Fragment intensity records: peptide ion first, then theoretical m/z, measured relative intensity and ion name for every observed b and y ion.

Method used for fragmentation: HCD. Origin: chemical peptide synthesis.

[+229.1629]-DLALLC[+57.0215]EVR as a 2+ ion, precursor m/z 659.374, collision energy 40
- m=175.119 h=770 = y1
- m=274.187 h=1000 = y2
- m=345.197 h=720 = b1
- m=403.230 h=70 = y3
- m=458.281 h=300 = b2
- m=487.279 h=20 = y8^2+
- m=529.318 h=660 = b3
- m=563.261 h=70 = y4
- m=642.402 h=760 = b4
- m=676.345 h=100 = y5
- m=755.486 h=370 = b5
- m=789.429 h=80 = y6
- m=860.466 h=130 = y7
- m=915.517 h=100 = b6
- m=973.550 h=290 = y8
- m=1044.560 h=130 = b7
- m=1143.628 h=50 = b8

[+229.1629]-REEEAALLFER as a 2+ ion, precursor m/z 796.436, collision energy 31
- m=175.119 h=1000 = y1
- m=304.162 h=70 = y2
- m=386.271 h=300 = b1
- m=451.230 h=60 = y3
- m=458.240 h=60 = b6^2+
- m=514.782 h=290 = b7^2+
- m=564.314 h=80 = y4
- m=571.324 h=360 = b8^2+
- m=644.357 h=260 = b3
- m=644.859 h=220 = b9^2+
- m=677.398 h=50 = y5
- m=709.380 h=400 = b10^2+
- m=748.435 h=40 = y6
- m=773.399 h=260 = b4
- m=819.472 h=340 = y7
- m=844.436 h=40 = b5
- m=915.473 h=120 = b6
- m=948.515 h=270 = y8
- m=1028.557 h=210 = b7
- m=1077.557 h=180 = y9
- m=1141.641 h=280 = b8
- m=1206.600 h=450 = y10
- m=1288.710 h=100 = b9
- m=1417.752 h=770 = b10

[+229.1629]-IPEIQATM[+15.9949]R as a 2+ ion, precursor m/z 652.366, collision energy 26
- m=175.119 h=53 = y1
- m=343.254 h=1000 = b1
- m=481.242 h=35 = y8^2+
- m=569.350 h=88 = b3
- m=682.434 h=35 = b4
- m=735.382 h=53 = y6
- m=810.492 h=53 = b5
- m=881.529 h=53 = b6
- m=961.477 h=667 = y8
- m=982.577 h=35 = b7
- m=1129.612 h=18 = b8

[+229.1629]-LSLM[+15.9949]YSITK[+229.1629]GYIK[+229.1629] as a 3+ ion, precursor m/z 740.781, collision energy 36
- m=343.254 h=817 = b1
- m=376.276 h=900 = y1
- m=430.286 h=483 = b2
- m=489.360 h=350 = y2
- m=533.855 h=350 = y5^2+
- m=543.370 h=383 = b3
- m=584.379 h=433 = y6^2+
- m=640.921 h=317 = y7^2+
- m=652.423 h=200 = y3
- m=690.406 h=217 = b4
- m=709.445 h=1000 = y4
- m=756.449 h=167 = b9^2+
- m=765.968 h=383 = y9^2+
- m=784.960 h=100 = b10^2+
- m=839.486 h=83 = y10^2+
- m=866.491 h=117 = b11^2+
- m=896.028 h=67 = y11^2+
- m=923.033 h=117 = b12^2+
- m=939.544 h=250 = y12^2+
- m=940.501 h=150 = b6
- m=1053.585 h=50 = b7
- m=1066.703 h=150 = y5
- m=1154.633 h=50 = b8
- m=1167.750 h=233 = y6
- m=1367.866 h=67 = y8
- m=1530.930 h=67 = y9

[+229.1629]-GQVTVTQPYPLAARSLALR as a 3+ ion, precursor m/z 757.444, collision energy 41
- m=175.119 h=1000 = y1
- m=287.192 h=230 = b1
- m=288.203 h=70 = y2
- m=358.232 h=40 = y6^2+
- m=393.751 h=30 = y7^2+
- m=415.250 h=620 = b2
- m=429.269 h=20 = y8^2+
- m=514.319 h=690 = b3
- m=534.338 h=140 = y10^2+
- m=559.356 h=190 = y5
- m=615.366 h=990 = b4
- m=615.870 h=30 = y11^2+
- m=664.396 h=200 = y12^2+
- m=714.435 h=600 = b5
- m=728.425 h=50 = y13^2+
- m=778.949 h=100 = y14^2+
- m=815.482 h=430 = b6
- m=828.483 h=70 = y15^2+
- m=856.488 h=50 = b14^2+
- m=879.007 h=100 = y16^2+
- m=928.541 h=70 = y17^2+
- m=943.541 h=330 = b7
- m=956.546 h=50 = b16^2+
- m=970.616 h=30 = y9
- m=992.065 h=40 = b17^2+
- m=992.571 h=80 = y18^2+
- m=1040.594 h=70 = b8
- m=1067.668 h=110 = y10
- m=1203.657 h=40 = b9
- m=1327.784 h=110 = y12
- m=1556.891 h=30 = y14

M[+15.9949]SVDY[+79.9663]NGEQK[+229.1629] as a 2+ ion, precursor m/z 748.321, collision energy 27
- m=235.075 h=690 = b2
- m=334.143 h=910 = b3
- m=376.276 h=880 = y1
- m=449.170 h=270 = b4
- m=504.334 h=640 = y2
- m=631.287 h=520 = y8^2+
- m=633.377 h=240 = y3
- m=690.398 h=860 = y4
- m=692.200 h=250 = b5
- m=804.441 h=670 = y5
- m=1047.471 h=400 = y6
- m=1162.498 h=1000 = y7
- m=1261.566 h=140 = y8

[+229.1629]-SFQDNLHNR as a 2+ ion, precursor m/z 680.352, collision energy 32
- m=175.119 h=370 = y1
- m=289.162 h=110 = y2
- m=317.202 h=250 = b1
- m=426.221 h=130 = y3
- m=464.271 h=80 = b2
- m=536.275 h=150 = b7^2+
- m=539.305 h=80 = y4
- m=592.329 h=100 = b3
- m=593.296 h=190 = b8^2+
- m=653.348 h=1000 = y5
- m=707.356 h=960 = b4
- m=768.375 h=90 = y6
- m=821.399 h=230 = b5
- m=896.433 h=150 = y7
- m=934.483 h=340 = b6
- m=1043.502 h=240 = y8
- m=1071.542 h=120 = b7
- m=1185.585 h=260 = b8

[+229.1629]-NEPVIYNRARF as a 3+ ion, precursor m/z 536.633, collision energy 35
- m=166.086 h=38 = y1
- m=275.166 h=19 = y4^2+
- m=332.188 h=19 = y5^2+
- m=344.213 h=113 = b1
- m=393.224 h=76 = y3
- m=413.720 h=38 = y6^2+
- m=470.262 h=38 = y7^2+
- m=473.256 h=1000 = b2
- m=568.322 h=396 = y9^2+
- m=570.308 h=170 = b3
- m=608.338 h=76 = b8^2+
- m=632.844 h=57 = y10^2+
- m=643.856 h=57 = b9^2+
- m=669.377 h=585 = b4
- m=782.461 h=132 = b5
- m=826.432 h=38 = y6

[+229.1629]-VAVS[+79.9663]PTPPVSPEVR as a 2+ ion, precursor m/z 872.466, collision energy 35
- m=175.119 h=1000 = y1
- m=274.187 h=470 = y2
- m=329.239 h=800 = b1
- m=400.276 h=890 = b2
- m=403.230 h=60 = y3
- m=440.748 h=120 = y8^2+
- m=499.344 h=360 = b3
- m=500.283 h=220 = y4
- m=587.315 h=110 = y5
- m=686.383 h=60 = y6
- m=783.436 h=80 = y7
- m=864.443 h=50 = b6
- m=880.489 h=600 = y8
- m=981.536 h=40 = y9
- m=1058.548 h=60 = b8
- m=1078.589 h=540 = y10

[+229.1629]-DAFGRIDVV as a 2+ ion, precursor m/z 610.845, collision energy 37
- m=118.086 h=20 = y1
- m=217.155 h=30 = y2
- m=345.197 h=150 = b1
- m=388.716 h=170 = b5^2+
- m=416.234 h=80 = b2
- m=445.266 h=30 = y4
- m=502.772 h=1000 = b7^2+
- m=552.306 h=70 = b8^2+
- m=563.303 h=110 = b3
- m=620.324 h=60 = b4
- m=658.388 h=20 = y6
- m=805.457 h=20 = y7
- m=876.494 h=150 = y8

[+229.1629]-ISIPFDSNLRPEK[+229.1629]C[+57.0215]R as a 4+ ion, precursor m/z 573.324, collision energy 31
- m=175.119 h=50 = y1
- m=343.254 h=60 = b1
- m=346.707 h=60 = y3^2+
- m=396.568 h=20 = y7^3+
- m=430.286 h=110 = b2
- m=459.755 h=70 = y5^2+
- m=463.592 h=1000 = y9^3+
- m=543.370 h=330 = b3
- m=583.309 h=210 = y12^3+
- m=650.014 h=10 = y14^3+
- m=686.893 h=60 = b10^2+
- m=692.407 h=40 = y3
- m=694.885 h=60 = y9^2+
- m=706.059 h=70 = b14^3+
- m=752.399 h=70 = y10^2+
- m=787.492 h=20 = b5
- m=799.941 h=30 = b12^2+
- m=825.933 h=50 = y11^2+
- m=874.459 h=210 = y12^2+
- m=902.518 h=320 = b6
- m=931.001 h=10 = y13^2+
- m=974.517 h=80 = y14^2+

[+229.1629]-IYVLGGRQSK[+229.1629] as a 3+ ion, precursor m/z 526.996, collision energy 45
- m=343.254 h=770 = b1
- m=376.276 h=450 = y1
- m=402.748 h=20 = y5^2+
- m=431.259 h=60 = y6^2+
- m=463.308 h=410 = y2
- m=487.801 h=50 = y7^2+
- m=494.811 h=70 = b7^2+
- m=506.318 h=1000 = b2
- m=537.335 h=50 = y8^2+
- m=591.366 h=260 = y3
- m=602.356 h=20 = b9^2+
- m=605.386 h=650 = b3
- m=618.867 h=200 = y9^2+
- m=718.470 h=150 = b4
- m=775.492 h=90 = b5
- m=804.489 h=40 = y5
- m=832.513 h=90 = b6
- m=861.510 h=90 = y6
- m=974.594 h=100 = y7
- m=1073.663 h=70 = y8
- m=1236.726 h=90 = y9

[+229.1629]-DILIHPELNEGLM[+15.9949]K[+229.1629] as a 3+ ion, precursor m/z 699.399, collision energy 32
- m=345.197 h=60 = b1
- m=376.276 h=170 = y1
- m=411.258 h=330 = b5^2+
- m=458.281 h=100 = b2
- m=459.784 h=40 = b6^2+
- m=523.311 h=170 = y2
- m=524.305 h=610 = b7^2+
- m=525.297 h=40 = y7^2+
- m=571.365 h=370 = b3
- m=580.847 h=260 = b8^2+
- m=636.395 h=70 = y3
- m=637.869 h=240 = b9^2+
- m=638.344 h=530 = y9^2+
- m=684.449 h=1000 = b4
- m=693.417 h=410 = y4
- m=702.390 h=270 = b10^2+
- m=706.874 h=50 = y10^2+
- m=730.901 h=180 = b11^2+
- m=787.443 h=90 = b12^2+
- m=821.508 h=690 = b5
- m=860.961 h=20 = b13^2+
- m=936.502 h=210 = y6
- m=1047.604 h=10 = b7
- m=1049.586 h=120 = y7
- m=1178.629 h=30 = y8
- m=1275.682 h=110 = y9

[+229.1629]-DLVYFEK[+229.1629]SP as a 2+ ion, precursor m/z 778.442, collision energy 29
- m=345.197 h=220 = b1
- m=458.281 h=200 = b2
- m=557.350 h=360 = b3
- m=560.361 h=180 = y3
- m=677.395 h=450 = b7^2+
- m=689.403 h=90 = y4
- m=720.413 h=240 = b4
- m=720.911 h=1000 = b8^2+
- m=836.472 h=160 = y5
- m=867.481 h=90 = b5
- m=996.524 h=110 = b6
- m=999.535 h=260 = y6
- m=1098.603 h=90 = y7
- m=1211.687 h=90 = y8